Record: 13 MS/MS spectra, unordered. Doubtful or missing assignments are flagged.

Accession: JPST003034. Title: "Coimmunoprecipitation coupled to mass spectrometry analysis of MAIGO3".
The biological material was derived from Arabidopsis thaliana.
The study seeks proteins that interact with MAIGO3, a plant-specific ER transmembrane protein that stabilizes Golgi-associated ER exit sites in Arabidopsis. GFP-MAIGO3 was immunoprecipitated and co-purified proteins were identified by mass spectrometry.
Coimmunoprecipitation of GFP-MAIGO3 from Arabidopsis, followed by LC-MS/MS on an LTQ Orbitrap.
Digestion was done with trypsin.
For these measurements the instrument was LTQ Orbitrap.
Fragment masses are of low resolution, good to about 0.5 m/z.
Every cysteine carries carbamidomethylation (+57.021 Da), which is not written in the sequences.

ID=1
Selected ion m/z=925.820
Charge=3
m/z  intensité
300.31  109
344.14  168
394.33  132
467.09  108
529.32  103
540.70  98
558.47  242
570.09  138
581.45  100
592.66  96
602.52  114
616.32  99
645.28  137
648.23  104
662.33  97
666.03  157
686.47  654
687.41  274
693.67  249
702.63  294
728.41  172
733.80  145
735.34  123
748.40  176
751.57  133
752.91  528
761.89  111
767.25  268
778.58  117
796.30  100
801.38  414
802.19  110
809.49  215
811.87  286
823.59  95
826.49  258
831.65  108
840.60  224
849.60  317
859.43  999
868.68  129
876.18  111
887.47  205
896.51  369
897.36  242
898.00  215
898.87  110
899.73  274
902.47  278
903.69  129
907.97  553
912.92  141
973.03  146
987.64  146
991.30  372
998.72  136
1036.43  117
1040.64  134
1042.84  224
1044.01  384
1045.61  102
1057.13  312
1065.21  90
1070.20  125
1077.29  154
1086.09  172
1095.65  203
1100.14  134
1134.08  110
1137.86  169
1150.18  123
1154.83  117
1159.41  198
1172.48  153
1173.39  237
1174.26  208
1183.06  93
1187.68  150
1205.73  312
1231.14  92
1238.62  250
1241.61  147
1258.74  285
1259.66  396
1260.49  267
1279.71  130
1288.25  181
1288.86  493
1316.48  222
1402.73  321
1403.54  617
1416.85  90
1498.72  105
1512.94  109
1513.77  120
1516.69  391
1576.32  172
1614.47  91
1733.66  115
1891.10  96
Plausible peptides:
1) SIFETPRAPSTSEISEIEDKGALGIK - secure, 99%
What each peak is: 558.47 (y6), 686.47 (y7), 801.38 (y8), 1172.48 (y11), 1259.66 (y12), 751.57 (y14²⁺), 973.03 (y19²⁺), 1150.18 (y22²⁺), 1288.25 (y24²⁺), 859.43 (y24³⁺), 902.47 (b8), 1187.68 (b11), 1403.54 (b13), 702.63 (b13²⁺), 1516.69 (b14), 1045.61 (b19²⁺), 1258.74 (b24²⁺), 1241.61 (y12-H2O), 1205.73 (y23-H2O²⁺), 1498.72 (b14-H2O), 1036.43 (b19-H2O²⁺), 687.41 (y7 M+1), 802.19 (y8 M+1), 1260.49 (y12 M+1)

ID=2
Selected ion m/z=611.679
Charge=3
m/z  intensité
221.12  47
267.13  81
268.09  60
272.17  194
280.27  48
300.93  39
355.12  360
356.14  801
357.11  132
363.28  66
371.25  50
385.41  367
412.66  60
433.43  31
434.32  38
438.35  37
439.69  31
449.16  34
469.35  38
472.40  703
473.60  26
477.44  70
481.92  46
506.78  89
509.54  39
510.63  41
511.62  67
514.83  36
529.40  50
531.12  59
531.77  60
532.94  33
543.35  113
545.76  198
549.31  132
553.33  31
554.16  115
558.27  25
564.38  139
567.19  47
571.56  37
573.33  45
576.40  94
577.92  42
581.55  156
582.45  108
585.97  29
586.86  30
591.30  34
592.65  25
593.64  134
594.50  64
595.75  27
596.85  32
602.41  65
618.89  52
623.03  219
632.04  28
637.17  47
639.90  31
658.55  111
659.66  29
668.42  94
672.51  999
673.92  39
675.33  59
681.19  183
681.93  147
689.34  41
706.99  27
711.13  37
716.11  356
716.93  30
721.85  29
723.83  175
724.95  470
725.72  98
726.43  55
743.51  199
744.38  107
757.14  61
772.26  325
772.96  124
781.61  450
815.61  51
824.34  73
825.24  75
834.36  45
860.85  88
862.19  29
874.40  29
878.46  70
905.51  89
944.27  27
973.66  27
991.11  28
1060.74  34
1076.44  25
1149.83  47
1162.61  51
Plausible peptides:
1) QKQLSTSSLFLQSPLR - probable, 90%
What each peak is: 385.41 (y3), 472.40 (y4), 1060.74 (y9), 672.51 (b12-H2O²⁺), 658.55 (a6), 668.42 (y12²⁺ or b6-H2O), 716.11 (b13-H2O²⁺ or y13-H2O²⁺), 724.95 (b13²⁺ or y13²⁺), 860.85 (y7 or b8)

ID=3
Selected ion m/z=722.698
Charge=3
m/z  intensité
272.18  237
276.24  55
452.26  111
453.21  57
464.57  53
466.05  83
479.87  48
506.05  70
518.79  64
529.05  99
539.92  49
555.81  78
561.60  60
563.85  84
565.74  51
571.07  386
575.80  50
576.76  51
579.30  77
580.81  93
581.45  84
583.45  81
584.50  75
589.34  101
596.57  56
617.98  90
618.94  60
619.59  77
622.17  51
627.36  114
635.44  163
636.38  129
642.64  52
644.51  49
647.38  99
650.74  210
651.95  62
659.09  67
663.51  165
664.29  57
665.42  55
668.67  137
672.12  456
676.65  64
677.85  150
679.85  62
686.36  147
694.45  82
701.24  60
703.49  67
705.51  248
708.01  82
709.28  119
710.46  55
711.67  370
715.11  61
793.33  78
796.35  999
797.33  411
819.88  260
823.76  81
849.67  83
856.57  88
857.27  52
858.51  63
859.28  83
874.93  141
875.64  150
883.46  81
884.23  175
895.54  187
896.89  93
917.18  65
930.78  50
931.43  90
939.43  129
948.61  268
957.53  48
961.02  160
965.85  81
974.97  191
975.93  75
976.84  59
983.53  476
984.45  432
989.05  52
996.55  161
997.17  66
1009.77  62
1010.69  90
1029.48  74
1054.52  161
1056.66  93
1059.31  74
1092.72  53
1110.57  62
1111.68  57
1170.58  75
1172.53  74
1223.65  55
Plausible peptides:
1) SLAEERKELTNVSQEYNR - secure, 99%
What each peak is: 452.26 (y3), 581.45 (y4), 709.28 (y5), 796.35 (y6), 895.54 (y7), 1110.57 (y9), 555.81 (y9²⁺), 1223.65 (y10), 883.46 (y14²⁺), 983.53 (y16²⁺), 272.18 (b3), 686.36 (b6), 1056.66 (b9), 529.05 (b9²⁺), 579.30 (b10²⁺), 996.55 (b17²⁺), 710.46 (y5 M+1), 797.33 (y6 M+1)

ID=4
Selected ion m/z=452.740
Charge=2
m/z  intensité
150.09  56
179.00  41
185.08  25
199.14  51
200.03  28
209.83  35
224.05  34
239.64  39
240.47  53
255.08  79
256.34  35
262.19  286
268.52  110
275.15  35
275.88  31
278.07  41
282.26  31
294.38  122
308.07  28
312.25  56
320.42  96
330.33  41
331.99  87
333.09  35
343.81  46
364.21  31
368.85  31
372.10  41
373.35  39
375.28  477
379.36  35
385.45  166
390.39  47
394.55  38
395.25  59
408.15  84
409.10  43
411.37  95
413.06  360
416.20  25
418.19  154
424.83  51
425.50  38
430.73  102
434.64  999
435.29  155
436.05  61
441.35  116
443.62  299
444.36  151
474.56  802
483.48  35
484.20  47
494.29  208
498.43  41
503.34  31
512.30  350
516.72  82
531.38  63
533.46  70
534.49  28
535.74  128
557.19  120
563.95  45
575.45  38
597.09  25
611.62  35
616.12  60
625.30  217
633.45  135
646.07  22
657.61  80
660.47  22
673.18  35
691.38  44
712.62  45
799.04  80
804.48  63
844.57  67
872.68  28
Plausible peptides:
1) EEATVLSR - probable, 95%
What each peak is: 262.19 (y2), 375.28 (y3), 474.56 (y4), 575.45 (y5), 312.25 (b3-H2O), 413.06 (b4-H2O), 512.30 (b5-H2O), 625.30 (b6-H2O), 443.62 (prec-H2O²⁺)

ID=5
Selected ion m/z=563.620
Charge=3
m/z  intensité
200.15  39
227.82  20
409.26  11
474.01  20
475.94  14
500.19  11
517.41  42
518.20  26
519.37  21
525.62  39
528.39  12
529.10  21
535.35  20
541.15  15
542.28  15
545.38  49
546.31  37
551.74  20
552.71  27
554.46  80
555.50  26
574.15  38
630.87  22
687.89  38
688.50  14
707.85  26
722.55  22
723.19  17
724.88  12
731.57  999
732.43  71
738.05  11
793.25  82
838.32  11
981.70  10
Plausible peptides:
1) NISDIISEKEEAQGR - probable, 90%
What each peak is: 517.41 (y9²⁺), 574.15 (y10²⁺), 687.89 (y12²⁺), 731.57 (y13²⁺), 722.55 (y13-H2O²⁺), 200.15 (a2)

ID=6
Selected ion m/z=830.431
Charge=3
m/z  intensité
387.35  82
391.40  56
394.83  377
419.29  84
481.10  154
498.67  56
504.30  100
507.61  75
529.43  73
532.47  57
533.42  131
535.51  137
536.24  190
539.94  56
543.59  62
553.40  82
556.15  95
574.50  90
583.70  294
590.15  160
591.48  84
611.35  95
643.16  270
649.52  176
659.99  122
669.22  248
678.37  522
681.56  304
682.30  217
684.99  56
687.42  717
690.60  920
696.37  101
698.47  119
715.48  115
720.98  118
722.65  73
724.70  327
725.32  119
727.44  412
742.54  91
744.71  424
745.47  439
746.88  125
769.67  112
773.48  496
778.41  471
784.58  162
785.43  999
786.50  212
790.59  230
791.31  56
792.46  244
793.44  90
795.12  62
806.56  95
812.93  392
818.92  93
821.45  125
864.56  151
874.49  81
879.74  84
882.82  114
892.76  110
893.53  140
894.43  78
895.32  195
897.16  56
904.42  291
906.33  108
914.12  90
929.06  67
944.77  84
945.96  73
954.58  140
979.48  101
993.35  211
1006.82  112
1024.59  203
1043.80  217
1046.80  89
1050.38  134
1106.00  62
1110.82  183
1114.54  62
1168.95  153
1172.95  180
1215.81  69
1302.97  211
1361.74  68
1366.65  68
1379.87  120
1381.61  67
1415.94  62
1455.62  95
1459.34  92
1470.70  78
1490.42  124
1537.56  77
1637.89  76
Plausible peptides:
1) LKDLIVSIDLPEEMSQSSLESR - secure, 99%
What each peak is: 391.40 (y3), 504.30 (y4), 591.48 (y5), 678.37 (y6), 806.56 (y7), 893.53 (y8), 1024.59 (y9), 1379.87 (y12), 690.60 (y12²⁺), 746.88 (y13²⁺), 904.42 (y16²⁺), 769.67 (b7), 882.82 (b8), 1110.82 (b10), 556.15 (b10²⁺), 669.22 (b12²⁺), 1050.38 (b19²⁺), 1114.54 (b20²⁺), 1361.74 (y12-H2O), 681.56 (y12-H2O²⁺), 864.56 (b8-H2O), 659.99 (b12-H2O²⁺), 724.70 (b13-H2O²⁺), 894.43 (y8 M+1)

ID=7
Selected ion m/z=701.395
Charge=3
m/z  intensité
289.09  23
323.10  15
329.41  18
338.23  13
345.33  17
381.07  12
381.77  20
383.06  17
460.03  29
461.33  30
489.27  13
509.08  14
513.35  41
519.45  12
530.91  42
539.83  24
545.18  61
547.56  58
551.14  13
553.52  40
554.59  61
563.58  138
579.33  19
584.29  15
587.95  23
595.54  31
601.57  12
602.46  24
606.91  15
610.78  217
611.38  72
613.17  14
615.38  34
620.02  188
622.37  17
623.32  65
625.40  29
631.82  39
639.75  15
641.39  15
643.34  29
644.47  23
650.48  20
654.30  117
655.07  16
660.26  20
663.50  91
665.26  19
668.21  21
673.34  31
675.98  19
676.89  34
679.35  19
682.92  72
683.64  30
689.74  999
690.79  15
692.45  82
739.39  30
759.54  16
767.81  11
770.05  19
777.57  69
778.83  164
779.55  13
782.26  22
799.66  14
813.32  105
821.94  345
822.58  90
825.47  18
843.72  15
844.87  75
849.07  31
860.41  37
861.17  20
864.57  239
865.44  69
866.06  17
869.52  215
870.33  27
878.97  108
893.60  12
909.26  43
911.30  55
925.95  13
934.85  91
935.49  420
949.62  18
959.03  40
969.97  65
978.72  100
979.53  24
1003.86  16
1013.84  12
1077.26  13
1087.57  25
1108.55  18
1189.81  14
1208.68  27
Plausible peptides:
1) DAVLNRLIETLSTESILSK - probable, 85%
2) DAVINRLIETLSTESILSK - outside chance, 15%
The I/L forms fit the peaks equally well.
What each peak is, assuming the first: 777.57 (y7), 864.57 (y8), 539.83 (y10²⁺), 909.26 (y16²⁺), 513.35 (b5), 563.58 (b10²⁺), 620.02 (b11²⁺), 663.50 (b12²⁺), 778.83 (b14²⁺), 821.94 (b15²⁺), 878.97 (b16²⁺), 935.49 (b17²⁺), 978.72 (b18²⁺), 610.78 (b11-H2O²⁺), 654.30 (b12-H2O²⁺), 869.52 (b16-H2O²⁺), 813.32 (b15-H2O²⁺ or b15-NH3²⁺), 865.44 (y8 M+1)

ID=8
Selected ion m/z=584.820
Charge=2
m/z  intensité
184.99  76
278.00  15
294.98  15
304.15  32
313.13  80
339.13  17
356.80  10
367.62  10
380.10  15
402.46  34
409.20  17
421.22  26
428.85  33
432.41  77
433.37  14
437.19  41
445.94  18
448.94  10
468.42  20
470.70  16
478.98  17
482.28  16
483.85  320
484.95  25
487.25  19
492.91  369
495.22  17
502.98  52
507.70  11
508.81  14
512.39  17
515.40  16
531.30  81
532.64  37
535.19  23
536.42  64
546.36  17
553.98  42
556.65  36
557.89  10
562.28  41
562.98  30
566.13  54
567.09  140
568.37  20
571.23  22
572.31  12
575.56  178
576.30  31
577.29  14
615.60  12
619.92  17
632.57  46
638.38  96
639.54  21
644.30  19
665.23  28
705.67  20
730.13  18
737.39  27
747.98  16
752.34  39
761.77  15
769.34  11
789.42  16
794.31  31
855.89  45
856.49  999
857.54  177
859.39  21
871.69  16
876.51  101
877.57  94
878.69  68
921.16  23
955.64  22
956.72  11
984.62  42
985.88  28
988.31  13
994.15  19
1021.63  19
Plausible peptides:
1) AIQPDIVQER - secure, 99%
What each peak is: 304.15 (y2), 432.41 (y3), 531.30 (y4), 856.49 (y7), 428.85 (y7²⁺), 984.62 (y8), 492.91 (y8²⁺), 184.99 (b2), 313.13 (b3), 638.38 (b6), 737.39 (b7), 483.85 (y8-H2O²⁺), 575.56 (prec-H2O²⁺), 433.37 (y3 M+1), 639.54 (b6 M+1), 857.54 (y7 M+1)

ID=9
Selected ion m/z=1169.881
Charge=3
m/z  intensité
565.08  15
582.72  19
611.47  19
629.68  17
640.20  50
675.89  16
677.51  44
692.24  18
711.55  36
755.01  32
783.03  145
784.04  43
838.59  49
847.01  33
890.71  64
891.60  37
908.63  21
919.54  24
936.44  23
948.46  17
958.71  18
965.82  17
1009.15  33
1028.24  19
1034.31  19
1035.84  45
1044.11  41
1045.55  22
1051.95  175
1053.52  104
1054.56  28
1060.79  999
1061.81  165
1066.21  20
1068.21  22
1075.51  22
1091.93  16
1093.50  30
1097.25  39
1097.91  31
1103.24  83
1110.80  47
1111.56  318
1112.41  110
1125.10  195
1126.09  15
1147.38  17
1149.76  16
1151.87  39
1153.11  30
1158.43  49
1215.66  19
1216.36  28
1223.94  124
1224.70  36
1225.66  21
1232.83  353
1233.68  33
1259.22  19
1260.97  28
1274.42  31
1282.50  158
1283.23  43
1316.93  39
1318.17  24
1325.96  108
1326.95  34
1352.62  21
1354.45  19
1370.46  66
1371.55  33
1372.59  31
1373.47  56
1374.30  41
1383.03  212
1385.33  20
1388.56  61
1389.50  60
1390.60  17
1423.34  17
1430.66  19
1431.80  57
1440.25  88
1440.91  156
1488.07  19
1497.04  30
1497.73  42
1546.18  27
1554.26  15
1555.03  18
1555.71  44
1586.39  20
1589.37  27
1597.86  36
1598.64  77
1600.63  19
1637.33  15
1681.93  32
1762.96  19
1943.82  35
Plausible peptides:
1) SLLSDLDNSVNTEPENSQGSAADEDEISSSLRK - secure, 99%
What each peak is: 677.51 (y6), 919.54 (y8), 783.03 (y15²⁺), 847.01 (y16²⁺), 890.71 (y17²⁺), 1060.79 (y20²⁺), 1125.10 (y21²⁺), 1232.83 (y23²⁺), 1282.50 (y24²⁺), 1325.96 (y25²⁺), 1383.03 (y26²⁺), 1440.25 (y27²⁺), 1103.24 (y31³⁺), 1158.43 (b11), 1388.56 (b13), 908.63 (b17²⁺), 1943.82 (b18), 1051.95 (y20-NH3²⁺ or y20-H2O²⁺), 1223.94 (y23-H2O²⁺ or y23-NH3²⁺), 1389.50 (b13 M+1)

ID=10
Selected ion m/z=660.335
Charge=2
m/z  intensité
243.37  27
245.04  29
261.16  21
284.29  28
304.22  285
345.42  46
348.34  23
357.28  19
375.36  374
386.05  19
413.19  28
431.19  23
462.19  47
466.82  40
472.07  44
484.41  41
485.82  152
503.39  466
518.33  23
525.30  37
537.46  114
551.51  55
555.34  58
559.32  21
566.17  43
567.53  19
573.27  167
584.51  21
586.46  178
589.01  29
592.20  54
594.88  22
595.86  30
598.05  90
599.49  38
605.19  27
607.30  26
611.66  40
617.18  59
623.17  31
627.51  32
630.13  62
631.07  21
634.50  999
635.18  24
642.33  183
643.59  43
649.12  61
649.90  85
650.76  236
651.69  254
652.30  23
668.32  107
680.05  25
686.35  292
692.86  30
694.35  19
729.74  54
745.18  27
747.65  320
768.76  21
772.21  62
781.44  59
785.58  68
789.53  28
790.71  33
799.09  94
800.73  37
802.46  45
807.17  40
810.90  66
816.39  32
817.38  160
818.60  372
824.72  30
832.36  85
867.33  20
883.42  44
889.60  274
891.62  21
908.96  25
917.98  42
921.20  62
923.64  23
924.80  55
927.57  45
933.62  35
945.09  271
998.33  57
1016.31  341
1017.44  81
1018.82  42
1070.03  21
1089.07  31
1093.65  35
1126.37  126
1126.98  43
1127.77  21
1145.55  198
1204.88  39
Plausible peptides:
1) STLEAALMQAER - secure, 99%
What each peak is: 304.22 (y2), 375.36 (y3), 503.39 (y4), 634.50 (y5), 747.65 (y6), 818.60 (y7), 889.60 (y8), 431.19 (b4), 573.27 (b6), 686.35 (b7), 817.38 (b8), 1016.31 (b10), 1145.55 (b11), 357.28 (y3-H2O), 284.29 (b3-H2O), 413.19 (b4-H2O), 484.41 (b5-H2O), 555.34 (b6-H2O), 668.32 (b7-H2O), 927.57 (b9-H2O), 651.69 (prec-H2O²⁺), 1017.44 (b10 M+1)

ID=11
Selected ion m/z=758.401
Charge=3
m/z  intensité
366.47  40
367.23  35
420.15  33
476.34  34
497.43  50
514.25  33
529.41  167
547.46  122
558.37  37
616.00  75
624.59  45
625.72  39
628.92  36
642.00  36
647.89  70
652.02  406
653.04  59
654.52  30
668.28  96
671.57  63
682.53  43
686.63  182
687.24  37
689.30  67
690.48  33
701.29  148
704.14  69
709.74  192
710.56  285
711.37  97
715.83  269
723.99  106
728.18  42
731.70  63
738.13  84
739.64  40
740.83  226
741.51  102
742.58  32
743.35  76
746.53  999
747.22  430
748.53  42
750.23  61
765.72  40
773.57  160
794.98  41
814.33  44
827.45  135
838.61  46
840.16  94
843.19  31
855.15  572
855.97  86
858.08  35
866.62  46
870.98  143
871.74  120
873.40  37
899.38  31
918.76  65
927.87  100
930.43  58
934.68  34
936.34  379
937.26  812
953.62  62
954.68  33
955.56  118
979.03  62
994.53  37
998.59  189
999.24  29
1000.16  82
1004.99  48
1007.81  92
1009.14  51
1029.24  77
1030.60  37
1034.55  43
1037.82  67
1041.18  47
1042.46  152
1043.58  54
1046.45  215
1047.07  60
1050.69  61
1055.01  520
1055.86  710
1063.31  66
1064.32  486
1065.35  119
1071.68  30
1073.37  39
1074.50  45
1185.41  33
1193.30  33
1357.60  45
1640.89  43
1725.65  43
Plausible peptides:
1) ESGKYYKDFLSQGVRPSALK - secure, 99%
What each peak is: 671.57 (y6), 827.45 (y8), 955.56 (y9), 1042.46 (y10), 652.02 (y12²⁺), 773.57 (y14²⁺), 855.15 (y15²⁺), 936.34 (y16²⁺), 1029.24 (y18²⁺), 686.63 (y18³⁺), 728.18 (b6), 723.99 (b12²⁺), 1007.81 (b18²⁺), 1064.32 (b19²⁺), 870.98 (b15-H2O²⁺), 998.59 (b18-H2O²⁺), 1055.01 (b19-H2O²⁺), 715.83 (y19³⁺ or b12-NH3²⁺), 1043.58 (y10 M+1)

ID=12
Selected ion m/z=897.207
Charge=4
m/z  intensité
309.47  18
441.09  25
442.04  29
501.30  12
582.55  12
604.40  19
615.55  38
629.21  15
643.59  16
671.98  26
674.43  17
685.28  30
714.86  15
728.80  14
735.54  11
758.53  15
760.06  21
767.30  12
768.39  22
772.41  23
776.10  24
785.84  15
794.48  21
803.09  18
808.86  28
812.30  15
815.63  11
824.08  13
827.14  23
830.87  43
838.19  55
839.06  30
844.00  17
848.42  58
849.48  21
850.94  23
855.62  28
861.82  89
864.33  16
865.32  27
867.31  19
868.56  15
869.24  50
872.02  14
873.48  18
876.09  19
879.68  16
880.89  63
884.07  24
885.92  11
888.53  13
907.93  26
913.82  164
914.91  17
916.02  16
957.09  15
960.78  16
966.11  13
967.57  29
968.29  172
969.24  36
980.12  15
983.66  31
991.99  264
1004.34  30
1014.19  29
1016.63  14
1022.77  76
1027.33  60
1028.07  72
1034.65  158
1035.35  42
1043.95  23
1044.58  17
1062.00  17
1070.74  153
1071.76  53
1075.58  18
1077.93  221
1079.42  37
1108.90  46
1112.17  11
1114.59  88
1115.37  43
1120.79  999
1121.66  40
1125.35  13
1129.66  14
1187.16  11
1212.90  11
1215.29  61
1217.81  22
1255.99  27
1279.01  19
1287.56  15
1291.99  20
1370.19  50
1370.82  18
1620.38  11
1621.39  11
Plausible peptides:
1) LIEEEAYGVASNAVSSDDDGIKILELYSKEISK - secure, 99%
What each peak is: 967.57 (y8), 1027.33 (y18²⁺), 1070.74 (y19²⁺), 1291.99 (y24²⁺), 861.82 (y24³⁺), 913.82 (y26³⁺), 968.29 (y27³⁺), 991.99 (y28³⁺), 1034.65 (y29³⁺), 1077.93 (y30³⁺), 685.28 (b6), 848.42 (b7), 1004.34 (b9), 1114.59 (y31-H2O³⁺), 849.48 (b7 M+1)

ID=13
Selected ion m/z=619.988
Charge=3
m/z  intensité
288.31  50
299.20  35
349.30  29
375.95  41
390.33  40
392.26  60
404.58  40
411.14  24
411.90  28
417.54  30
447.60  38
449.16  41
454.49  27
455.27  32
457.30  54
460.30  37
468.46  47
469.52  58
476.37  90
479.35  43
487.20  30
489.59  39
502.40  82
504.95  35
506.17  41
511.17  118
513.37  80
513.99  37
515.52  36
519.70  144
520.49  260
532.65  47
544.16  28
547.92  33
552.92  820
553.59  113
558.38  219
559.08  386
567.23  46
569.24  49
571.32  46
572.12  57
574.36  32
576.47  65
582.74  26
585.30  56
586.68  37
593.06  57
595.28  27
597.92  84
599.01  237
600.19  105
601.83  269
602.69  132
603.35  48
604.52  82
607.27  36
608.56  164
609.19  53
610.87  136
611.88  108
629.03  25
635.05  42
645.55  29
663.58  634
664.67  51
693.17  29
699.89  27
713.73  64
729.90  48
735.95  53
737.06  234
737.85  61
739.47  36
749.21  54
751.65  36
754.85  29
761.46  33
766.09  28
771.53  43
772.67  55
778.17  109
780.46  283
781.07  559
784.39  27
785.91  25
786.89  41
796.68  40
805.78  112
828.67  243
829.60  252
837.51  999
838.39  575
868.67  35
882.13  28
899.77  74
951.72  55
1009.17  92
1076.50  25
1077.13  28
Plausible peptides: unassigned